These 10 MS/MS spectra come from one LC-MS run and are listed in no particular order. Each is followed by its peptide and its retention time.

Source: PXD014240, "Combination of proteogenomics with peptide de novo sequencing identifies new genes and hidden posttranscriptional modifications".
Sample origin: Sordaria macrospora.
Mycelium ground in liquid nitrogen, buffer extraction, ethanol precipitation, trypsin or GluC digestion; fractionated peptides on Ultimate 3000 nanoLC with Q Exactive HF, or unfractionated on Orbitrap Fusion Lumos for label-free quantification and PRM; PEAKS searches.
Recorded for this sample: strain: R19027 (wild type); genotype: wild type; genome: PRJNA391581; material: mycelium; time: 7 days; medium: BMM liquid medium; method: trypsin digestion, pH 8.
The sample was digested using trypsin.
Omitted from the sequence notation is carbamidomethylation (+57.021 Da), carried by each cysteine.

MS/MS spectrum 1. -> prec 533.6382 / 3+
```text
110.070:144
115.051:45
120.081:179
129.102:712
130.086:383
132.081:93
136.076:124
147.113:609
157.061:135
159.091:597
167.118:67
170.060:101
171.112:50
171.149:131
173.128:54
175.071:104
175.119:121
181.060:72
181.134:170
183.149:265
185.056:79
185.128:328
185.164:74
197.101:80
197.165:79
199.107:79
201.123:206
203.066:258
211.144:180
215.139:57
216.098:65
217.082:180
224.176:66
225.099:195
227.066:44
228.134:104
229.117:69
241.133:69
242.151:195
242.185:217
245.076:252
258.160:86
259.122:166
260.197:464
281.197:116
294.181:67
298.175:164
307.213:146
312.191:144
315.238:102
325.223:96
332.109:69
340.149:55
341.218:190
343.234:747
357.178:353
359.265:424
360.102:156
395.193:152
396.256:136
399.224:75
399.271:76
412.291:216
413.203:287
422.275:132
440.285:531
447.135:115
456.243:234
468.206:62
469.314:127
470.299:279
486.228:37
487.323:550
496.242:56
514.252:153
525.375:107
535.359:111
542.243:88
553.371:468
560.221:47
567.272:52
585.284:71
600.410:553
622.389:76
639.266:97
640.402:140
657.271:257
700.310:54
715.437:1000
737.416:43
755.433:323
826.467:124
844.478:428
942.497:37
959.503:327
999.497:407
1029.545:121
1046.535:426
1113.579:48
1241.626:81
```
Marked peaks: 147.113 (y1) | 260.197 (y2) | 359.265 (y3) | 487.323 (y4) | 600.410 (y5) | 715.437 (y6) | 844.478 (y7) | 959.503 (y8) | 1046.535 (y9) | 242.185 (b2) | 343.234 (b3) | 440.285 (b4) | 553.371 (b5) | 640.402 (b6) | 755.433 (b7) | 999.497 (b9) | 129.102 (y1-18) | 130.086 (y1-17) | 469.314 (y4-18) | 470.299 (y4-17) | 826.467 (y7-18) | 224.176 (b2-18) | 325.223 (b3-18) | 422.275 (b4-18) | 535.359 (b5-18) | 622.389 (b6-18) | 312.191 (b6-17^2+) | 737.416 (b7-18) | 315.238 (a3) | 412.291 (a4) | 525.375 (a5) | 171.112 (int. TP-28) | 173.128 (int. LS-28) | 175.071 (int. SD-28) | 183.149 (int. PL-28) | 185.056 (int. SD-18) | 199.107 (int. TP) | 201.123 (int. LS) | 203.066 (int. SD) | 211.144 (int. PL) | 215.139 (int. IT) | 217.082 (int. DE-28) | 227.066 (int. DE-18) | 228.134 (int. QV) | 229.117 (int. DI) | 242.151 (int. IQ) | 245.076 (int. DE) | 298.175 (int. PLS) | 332.109 (int. SDE) | 341.218 (int. IQV) | 357.178 (int. DIQ) | 360.102 (int. DED) | 399.224 (int. TPLS) | 413.203 (int. PLSD) | 447.135 (int. SDED) | 456.243 (int. DIQV) | 542.243 (int. PLSDE) | 657.271 (int. PLSDED)
What it could be:
1) KITPLSDEDIQVLK (high, 99%)
Recorded at 48.1 min

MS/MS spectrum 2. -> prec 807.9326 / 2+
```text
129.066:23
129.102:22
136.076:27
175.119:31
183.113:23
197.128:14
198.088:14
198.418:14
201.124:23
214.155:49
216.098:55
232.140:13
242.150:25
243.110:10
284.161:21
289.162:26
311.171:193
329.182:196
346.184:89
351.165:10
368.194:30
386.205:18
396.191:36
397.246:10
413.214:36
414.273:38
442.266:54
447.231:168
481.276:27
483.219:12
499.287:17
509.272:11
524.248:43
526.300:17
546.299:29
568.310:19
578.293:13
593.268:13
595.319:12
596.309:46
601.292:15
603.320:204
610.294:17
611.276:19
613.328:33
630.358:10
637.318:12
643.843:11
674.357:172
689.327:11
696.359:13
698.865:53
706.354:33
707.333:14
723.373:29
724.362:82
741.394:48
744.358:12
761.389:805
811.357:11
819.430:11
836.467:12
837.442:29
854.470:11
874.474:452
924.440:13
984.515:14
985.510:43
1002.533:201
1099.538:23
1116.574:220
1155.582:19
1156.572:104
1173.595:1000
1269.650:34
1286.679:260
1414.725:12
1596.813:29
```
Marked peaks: 175.119 (y1) | 232.140 (y2) | 289.162 (y3) | 346.184 (y4) | 447.231 (y5) | 546.299 (y6) | 603.320 (y7) | 674.357 (y8) | 761.389 (y9) | 874.474 (y10) | 1002.533 (y11) | 1116.574 (y12) | 1173.595 (y13) | 1286.679 (y14) | 643.843 (y14^2+) | 201.124 (b2) | 329.182 (b3) | 442.266 (b4) | 499.287 (b5) | 613.328 (b6) | 741.394 (b7) | 854.470 (b8) | 744.358 (y9-17) | 984.515 (y11-18) | 985.510 (y11-17) | 1155.582 (y13-18) | 1156.572 (y13-17) | 578.293 (y13-18^2+) | 1269.650 (y14-17) | 698.865 (y15-18^2+) | 183.113 (b2-18) | 311.171 (b3-18) | 481.276 (b5-18) | 595.319 (b6-18) | 596.309 (b6-17) | 723.373 (b7-18) | 724.362 (b7-17) | 836.467 (b8-18) | 837.442 (b8-17) | 414.273 (a4) | 129.066 (int. AG) | 198.088 (int. SQ-18) | 214.155 (int. QI-28) | 216.098 (int. SQ) | 242.150 (int. QI) | 243.110 (int. NQ) | 386.205 (int. SQIG) | 413.214 (int. QIGN)
What it could be:
1) LSQIGNQISAGVTGGGR (high, 99%)
Recorded at 38.9 min

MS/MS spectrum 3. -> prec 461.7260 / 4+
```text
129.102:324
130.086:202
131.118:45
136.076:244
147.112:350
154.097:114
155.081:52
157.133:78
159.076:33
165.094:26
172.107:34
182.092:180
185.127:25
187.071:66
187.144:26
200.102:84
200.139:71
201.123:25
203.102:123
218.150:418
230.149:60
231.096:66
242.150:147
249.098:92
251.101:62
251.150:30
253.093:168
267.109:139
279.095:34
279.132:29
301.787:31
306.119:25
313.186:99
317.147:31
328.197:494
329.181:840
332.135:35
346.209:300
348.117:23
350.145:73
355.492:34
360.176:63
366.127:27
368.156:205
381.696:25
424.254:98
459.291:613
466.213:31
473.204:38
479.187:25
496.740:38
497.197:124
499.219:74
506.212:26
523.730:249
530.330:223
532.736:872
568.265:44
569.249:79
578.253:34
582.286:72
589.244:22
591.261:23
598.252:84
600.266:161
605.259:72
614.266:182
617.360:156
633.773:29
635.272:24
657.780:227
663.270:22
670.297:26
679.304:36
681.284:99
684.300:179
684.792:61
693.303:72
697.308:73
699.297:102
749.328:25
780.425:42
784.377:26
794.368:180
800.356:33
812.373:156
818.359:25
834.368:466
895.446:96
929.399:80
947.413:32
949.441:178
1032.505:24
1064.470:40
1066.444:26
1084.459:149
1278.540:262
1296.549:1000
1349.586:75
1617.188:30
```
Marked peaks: 147.112 (y1) | 218.150 (y2) | 346.209 (y3) | 459.291 (y4) | 230.149 (y4^2+) | 530.330 (y5) | 617.360 (y6) | 780.425 (y7) | 895.446 (y8) | 1032.505 (y9) | 231.096 (b2) | 368.156 (b3) | 497.197 (b4) | 598.252 (b5) | 699.297 (b6) | 350.145 (b6^2+) | 812.373 (b7) | 949.441 (b8) | 317.147 (b8^3+) | 1064.470 (b9) | 532.736 (b9^2+) | 355.492 (b9^3+) | 614.266 (b10^2+) | 657.780 (b11^2+) | 693.303 (b12^2+) | 129.102 (y1-18) | 130.086 (y1-17) | 200.139 (y2-18) | 201.123 (y2-17) | 328.197 (y3-18) | 329.181 (y3-17) | 165.094 (y3-17^2+) | 479.187 (b4-18) | 681.284 (b6-18) | 794.368 (b7-18) | 466.213 (b8-18^2+) | 523.730 (b9-18^2+) | 605.259 (b10-18^2+) | 1296.549 (b11-18) | 684.300 (b12-18^2+) | 203.102 (a2) | 784.377 (a7) | 157.133 (int. AL-28) | 159.076 (int. SA) | 172.107 (int. QA-28) | 185.127 (int. AL) | 200.102 (int. QA) | 242.150 (int. LQ) | 249.098 (int. EH-18) | 251.101 (int. YS) | 251.150 (int. LH) | 253.093 (int. HD) | 267.109 (int. EH) | 279.095 (int. DY) | 313.186 (int. ALQ) | 348.117 (int. DYS-18) | 366.127 (int. DYS) | 136.076 (immonium Y)
What it could be:
1) TEHETTLHDYSALQAK (high, 99%)
Recorded at 19.7 min

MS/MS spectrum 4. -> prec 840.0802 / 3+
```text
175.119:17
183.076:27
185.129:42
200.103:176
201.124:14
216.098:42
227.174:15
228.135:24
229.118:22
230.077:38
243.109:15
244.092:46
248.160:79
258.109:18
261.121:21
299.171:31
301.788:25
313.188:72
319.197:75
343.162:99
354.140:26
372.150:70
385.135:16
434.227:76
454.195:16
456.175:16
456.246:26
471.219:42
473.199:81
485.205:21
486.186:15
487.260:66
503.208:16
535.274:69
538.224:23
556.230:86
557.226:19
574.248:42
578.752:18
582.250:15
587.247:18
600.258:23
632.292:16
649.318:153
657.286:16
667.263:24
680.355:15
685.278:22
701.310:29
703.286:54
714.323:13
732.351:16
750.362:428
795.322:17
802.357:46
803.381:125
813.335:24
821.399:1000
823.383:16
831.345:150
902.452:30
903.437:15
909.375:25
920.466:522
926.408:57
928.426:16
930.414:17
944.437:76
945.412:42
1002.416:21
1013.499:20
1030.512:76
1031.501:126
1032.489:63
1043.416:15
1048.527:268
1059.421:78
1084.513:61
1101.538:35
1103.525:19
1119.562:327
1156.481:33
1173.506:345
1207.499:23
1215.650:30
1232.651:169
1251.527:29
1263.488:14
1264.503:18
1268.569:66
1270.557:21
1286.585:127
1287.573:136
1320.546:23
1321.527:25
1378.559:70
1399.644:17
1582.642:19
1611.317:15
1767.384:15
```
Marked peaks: 248.160 (y2) | 319.197 (y3) | 434.227 (y4) | 535.274 (y5) | 649.318 (y6) | 750.362 (y7) | 821.399 (y8) | 920.466 (y9) | 1048.527 (y10) | 1119.562 (y11) | 1232.651 (y12) | 244.092 (b3) | 372.150 (b4) | 473.199 (b5) | 574.248 (b6) | 703.286 (b7) | 831.345 (b8) | 944.437 (b9) | 1173.506 (b11) | 1286.585 (b12) | 1399.644 (b13) | 632.292 (y6-17) | 732.351 (y7-18) | 803.381 (y8-18) | 902.452 (y9-18) | 903.437 (y9-17) | 1030.512 (y10-18) | 1031.501 (y10-17) | 1101.538 (y11-18) | 354.140 (b4-18) | 456.175 (b5-17) | 556.230 (b6-18) | 557.226 (b6-17) | 685.278 (b7-18) | 813.335 (b8-18) | 926.408 (b9-18) | 1156.481 (b11-17) | 1268.569 (b12-18) | 216.098 (a3) | 185.129 (int. LA) | 200.103 (int. AQ) | 201.124 (int. DI-28) | 227.174 (int. IL) | 228.135 (int. IN) | 229.118 (int. DI) | 230.077 (int. ND) | 258.109 (int. EQ) | 299.171 (int. AQV) | 313.188 (int. LAQ) | 343.162 (int. IND) | 456.246 (int. INDI) | 471.219 (int. QIND)
What it could be:
1) GDAQTTEQINDILAQVATNTDATK (high, 99%)
Recorded at 81.5 min

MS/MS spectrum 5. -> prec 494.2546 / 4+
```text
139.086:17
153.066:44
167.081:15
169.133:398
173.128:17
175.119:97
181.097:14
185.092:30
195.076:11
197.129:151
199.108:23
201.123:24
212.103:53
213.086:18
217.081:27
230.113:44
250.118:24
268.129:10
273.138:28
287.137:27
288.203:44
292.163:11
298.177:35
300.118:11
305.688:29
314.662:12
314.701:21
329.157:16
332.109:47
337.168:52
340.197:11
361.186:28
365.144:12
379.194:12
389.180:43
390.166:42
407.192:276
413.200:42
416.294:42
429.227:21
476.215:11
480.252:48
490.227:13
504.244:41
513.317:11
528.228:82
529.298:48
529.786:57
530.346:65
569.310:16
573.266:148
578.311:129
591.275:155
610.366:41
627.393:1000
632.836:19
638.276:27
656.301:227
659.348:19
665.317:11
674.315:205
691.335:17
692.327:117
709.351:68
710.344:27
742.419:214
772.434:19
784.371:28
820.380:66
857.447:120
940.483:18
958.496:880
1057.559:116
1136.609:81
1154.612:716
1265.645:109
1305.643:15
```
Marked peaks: 175.119 (y1) | 288.203 (y2) | 416.294 (y3) | 530.346 (y4) | 627.393 (y5) | 742.419 (y6) | 857.447 (y7) | 429.227 (y7^2+) | 958.496 (y8) | 1057.559 (y9) | 1154.612 (y10) | 292.163 (b2) | 407.192 (b3) | 504.244 (b4) | 591.275 (b5) | 692.327 (b6) | 820.380 (b7) | 674.315 (b12^2+) | 513.317 (y4-17) | 610.366 (y5-17) | 305.688 (y5-17^2+) | 940.483 (y8-18) | 1136.609 (y10-18) | 1265.645 (y11-17) | 632.836 (y11-18^2+) | 389.180 (b3-18) | 390.166 (b3-17) | 573.266 (b5-18) | 287.137 (b5-18^2+) | 379.194 (a3) | 167.081 (int. PS-18) | 169.133 (int. PV-28) | 173.128 (int. VT-28) | 185.092 (int. PS) | 197.129 (int. PV) | 201.123 (int. VT) | 212.103 (int. PN) | 213.086 (int. DP) | 217.081 (int. TD) | 230.113 (int. TQ) | 298.177 (int. PVT) | 300.118 (int. DPS) | 332.109 (int. TDD) | 340.197 (int. PNK) | 413.200 (int. PVTD) | 528.228 (int. PVTDD)
What it could be:
1) KYDPSTQPVTDDPNKIR (high, 99%)
Recorded at 20.0 min

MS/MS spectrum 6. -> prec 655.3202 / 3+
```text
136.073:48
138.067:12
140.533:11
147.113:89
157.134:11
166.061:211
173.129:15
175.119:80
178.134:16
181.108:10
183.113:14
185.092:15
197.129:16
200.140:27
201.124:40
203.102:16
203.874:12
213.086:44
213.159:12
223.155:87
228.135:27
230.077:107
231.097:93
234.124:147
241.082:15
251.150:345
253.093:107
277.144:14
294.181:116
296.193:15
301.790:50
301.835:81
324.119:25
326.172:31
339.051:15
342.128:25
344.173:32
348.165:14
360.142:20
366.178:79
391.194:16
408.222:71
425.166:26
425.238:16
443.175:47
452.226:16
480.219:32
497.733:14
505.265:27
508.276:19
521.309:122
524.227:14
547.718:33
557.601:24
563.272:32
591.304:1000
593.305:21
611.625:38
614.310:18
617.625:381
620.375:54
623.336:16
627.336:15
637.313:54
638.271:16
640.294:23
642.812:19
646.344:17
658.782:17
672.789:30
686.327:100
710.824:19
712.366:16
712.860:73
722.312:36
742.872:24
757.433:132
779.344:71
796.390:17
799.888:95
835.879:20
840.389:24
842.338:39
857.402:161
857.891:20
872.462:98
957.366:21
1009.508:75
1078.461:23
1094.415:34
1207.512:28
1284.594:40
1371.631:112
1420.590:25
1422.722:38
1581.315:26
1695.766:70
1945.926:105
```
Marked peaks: 147.113 (y1) | 294.181 (y2) | 408.222 (y3) | 521.309 (y4) | 620.375 (y5) | 757.433 (y6) | 872.462 (y7) | 1009.508 (y8) | 505.265 (y8^2+) | 614.310 (y10^2+) | 1284.594 (y11) | 642.812 (y11^2+) | 1371.631 (y12) | 686.327 (y12^2+) | 742.872 (y13^2+) | 799.888 (y14^2+) | 857.402 (y15^2+) | 617.625 (y16^3+) | 251.150 (b2) | 366.178 (b3) | 480.219 (b4) | 593.305 (b5) | 1207.512 (b11) | 672.789 (b12^2+) | 722.312 (b13^2+) | 835.879 (b15^2+) | 391.194 (y3-17) | 1695.766 (y15-18) | 348.165 (b3-18) | 223.155 (a2) | 452.226 (a4)
What it could be:
1) IHDNLSGSMHDHVLNFK (high, 99%)
Recorded at 31.0 min

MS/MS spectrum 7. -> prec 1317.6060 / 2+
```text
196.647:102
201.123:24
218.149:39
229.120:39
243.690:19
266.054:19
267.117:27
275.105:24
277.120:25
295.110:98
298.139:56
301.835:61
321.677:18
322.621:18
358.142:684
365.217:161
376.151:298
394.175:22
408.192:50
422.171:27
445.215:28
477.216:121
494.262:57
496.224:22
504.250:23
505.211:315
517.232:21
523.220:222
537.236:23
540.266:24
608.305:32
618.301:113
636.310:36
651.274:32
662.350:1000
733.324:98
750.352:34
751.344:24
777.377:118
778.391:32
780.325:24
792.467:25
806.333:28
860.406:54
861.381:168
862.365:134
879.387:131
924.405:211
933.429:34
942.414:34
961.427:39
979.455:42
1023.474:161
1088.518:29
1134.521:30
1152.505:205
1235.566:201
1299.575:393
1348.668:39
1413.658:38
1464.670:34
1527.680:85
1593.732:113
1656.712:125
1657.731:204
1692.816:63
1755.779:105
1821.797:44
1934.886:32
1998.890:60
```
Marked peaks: 218.149 (y2) | 365.217 (y3) | 494.262 (y4) | 662.350 (y6) | 777.377 (y7) | 924.405 (y8) | 1023.474 (y9) | 1152.505 (y10) | 1299.575 (y11) | 1527.680 (y13) | 1998.890 (y17) | 229.120 (b2) | 376.151 (b3) | 523.220 (b4) | 636.310 (b5) | 750.352 (b6) | 879.387 (b7) | 860.406 (y8-64) | 1088.518 (y10-64) | 1134.521 (y10-18) | 1348.668 (y12-64) | 1934.886 (y17-64) | 358.142 (b3-18) | 505.211 (b4-18) | 618.301 (b5-18) | 733.324 (b6-17) | 861.381 (b7-18) | 862.365 (b7-17) | 961.427 (b8-17) | 1464.670 (b12-18) | 1593.732 (b13-18) | 1692.816 (b14-18) | 201.123 (a2) | 608.305 (a5) | 267.117 (int. M[Oxidation]F-28) | 295.110 (int. M[Oxidation]F) | 298.139 (int. PAE) | 394.175 (int. VM[Oxidation]F) | 408.192 (int. M[Oxidation]FL)
What it could be:
1) EVM[Oxidation]FLNEVEDIFEVM[Oxidation]DPAEFAK (high, 99%)
Recorded at 110.9 min

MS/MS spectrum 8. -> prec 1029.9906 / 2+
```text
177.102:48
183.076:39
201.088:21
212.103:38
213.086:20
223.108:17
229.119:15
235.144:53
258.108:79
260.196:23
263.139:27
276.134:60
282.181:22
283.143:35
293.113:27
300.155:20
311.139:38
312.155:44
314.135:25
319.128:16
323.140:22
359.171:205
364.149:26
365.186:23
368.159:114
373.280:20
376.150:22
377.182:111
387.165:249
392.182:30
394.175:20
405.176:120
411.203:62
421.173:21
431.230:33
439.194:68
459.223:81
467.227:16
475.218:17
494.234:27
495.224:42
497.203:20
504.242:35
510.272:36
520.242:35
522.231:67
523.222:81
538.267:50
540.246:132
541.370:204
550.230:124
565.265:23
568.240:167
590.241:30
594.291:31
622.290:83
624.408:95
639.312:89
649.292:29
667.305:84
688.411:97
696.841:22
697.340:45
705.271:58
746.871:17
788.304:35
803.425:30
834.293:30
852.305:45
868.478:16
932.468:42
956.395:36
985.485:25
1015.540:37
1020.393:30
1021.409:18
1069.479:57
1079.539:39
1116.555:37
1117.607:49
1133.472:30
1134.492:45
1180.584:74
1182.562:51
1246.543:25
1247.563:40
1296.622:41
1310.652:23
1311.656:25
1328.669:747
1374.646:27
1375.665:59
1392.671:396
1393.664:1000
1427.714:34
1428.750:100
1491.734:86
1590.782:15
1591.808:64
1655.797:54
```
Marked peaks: 260.196 (y2) | 373.280 (y3) | 541.370 (y5) | 688.411 (y6) | 803.425 (y7) | 932.468 (y8) | 1079.539 (y9) | 1180.584 (y10) | 1392.671 (y12) | 696.841 (y12^2+) | 1491.734 (y13) | 201.088 (b2) | 258.108 (b3) | 405.176 (b4) | 568.240 (b5) | 667.305 (b6) | 624.408 (y6-64) | 868.478 (y8-64) | 1015.540 (y9-64) | 639.312 (y11-18^2+) | 1328.669 (y12-64) | 1374.646 (y12-18) | 183.076 (b2-18) | 387.165 (b4-18) | 550.230 (b5-18) | 649.292 (b6-18) | 377.182 (a4) | 540.246 (a5) | 276.134 (int. AGF) | 282.181 (int. PAL) | 312.155 (int. VPD) | 314.135 (int. PDT) | 364.149 (int. DTF) | 368.159 (int. GFY) | 439.194 (int. AGFY) | 467.227 (int. GFYV) | 475.218 (int. YVPD) | 590.241 (int. PDTFE) | 705.271 (int. PDTFED)
What it could be:
1) EAGFYVPDTFEDM[Oxidation]PALLK (high, 99%)
Recorded at 84.9 min

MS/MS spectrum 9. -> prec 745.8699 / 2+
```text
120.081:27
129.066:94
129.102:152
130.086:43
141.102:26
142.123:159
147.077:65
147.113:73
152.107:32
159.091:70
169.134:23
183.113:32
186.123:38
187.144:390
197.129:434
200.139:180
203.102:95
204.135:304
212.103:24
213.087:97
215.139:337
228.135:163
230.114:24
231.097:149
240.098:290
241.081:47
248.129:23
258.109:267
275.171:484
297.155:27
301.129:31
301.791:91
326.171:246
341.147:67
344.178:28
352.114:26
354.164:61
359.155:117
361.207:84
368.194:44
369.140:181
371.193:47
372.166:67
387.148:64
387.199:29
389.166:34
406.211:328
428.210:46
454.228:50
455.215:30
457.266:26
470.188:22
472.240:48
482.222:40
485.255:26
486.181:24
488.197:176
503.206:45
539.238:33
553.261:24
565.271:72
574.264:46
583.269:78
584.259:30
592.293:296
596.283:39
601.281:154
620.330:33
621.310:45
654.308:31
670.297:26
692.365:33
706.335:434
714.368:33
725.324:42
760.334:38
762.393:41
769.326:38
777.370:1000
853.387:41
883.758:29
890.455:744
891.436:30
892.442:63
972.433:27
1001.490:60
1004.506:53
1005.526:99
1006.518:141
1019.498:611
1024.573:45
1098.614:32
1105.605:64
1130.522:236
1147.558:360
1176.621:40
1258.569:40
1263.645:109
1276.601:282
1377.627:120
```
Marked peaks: 147.113 (y1) | 204.135 (y2) | 275.171 (y3) | 406.211 (y4) | 592.293 (y5) | 706.335 (y6) | 777.370 (y7) | 890.455 (y8) | 1019.498 (y9) | 1147.558 (y10) | 1276.601 (y11) | 215.139 (b2) | 344.178 (b3) | 472.240 (b4) | 601.281 (b5) | 714.368 (b6) | 129.102 (y1-18) | 130.086 (y1-17) | 186.123 (y2-18) | 760.334 (y7-17) | 1001.490 (y9-18) | 1130.522 (y10-17) | 565.271 (y10-18^2+) | 197.129 (b2-18) | 326.171 (b3-18) | 454.228 (b4-18) | 455.215 (b4-17) | 583.269 (b5-18) | 584.259 (b5-17) | 187.144 (a2) | 129.066 (int. AG) | 203.102 (int. TE-28) | 213.087 (int. TE-18) | 230.114 (int. EQ-28) | 231.097 (int. TE) | 240.098 (int. EQ-18) | 258.109 (int. EQ) | 301.129 (int. NW) | 341.147 (int. TEQ-18) | 359.155 (int. TEQ) | 369.140 (int. EQE-18) | 371.193 (int. QEI) | 372.166 (int. ANW) | 387.148 (int. EQE) | 389.166 (int. WMA) | 428.210 (int. EIAN) | 488.197 (int. TEQE) | 503.206 (int. ANWM) | 159.091 (immonium W)
What it could be:
1) ITEQEIANWMAGK (high, 99%)
Recorded at 67.4 min

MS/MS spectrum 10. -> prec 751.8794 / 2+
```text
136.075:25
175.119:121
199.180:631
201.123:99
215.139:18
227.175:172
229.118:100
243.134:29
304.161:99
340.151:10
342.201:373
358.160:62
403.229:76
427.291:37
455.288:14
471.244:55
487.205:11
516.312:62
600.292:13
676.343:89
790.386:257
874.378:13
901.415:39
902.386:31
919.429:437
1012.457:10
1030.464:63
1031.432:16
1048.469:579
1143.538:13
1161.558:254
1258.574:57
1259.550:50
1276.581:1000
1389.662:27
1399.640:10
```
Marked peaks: 175.119 (y1) | 304.161 (y2) | 403.229 (y3) | 516.312 (y4) | 676.343 (y5) | 790.386 (y6) | 919.429 (y7) | 1048.469 (y8) | 1161.558 (y9) | 1276.581 (y10) | 1389.662 (y11) | 227.175 (b2) | 342.201 (b3) | 455.288 (b4) | 901.415 (y7-18) | 1030.464 (y8-18) | 1143.538 (y9-18) | 1258.574 (y10-18) | 1259.550 (y10-17) | 199.180 (a2) | 427.291 (a4) | 201.123 (int. ID-28) | 215.139 (int. LE-28) | 229.118 (int. ID) | 243.134 (int. LE) | 340.151 (int. DLE-18) | 358.160 (int. DLE) | 471.244 (int. IDLE) | 487.205 (int. DLEE)
What it could be:
1) LIDLEENCLVER (high, 99%)
Recorded at 56.9 min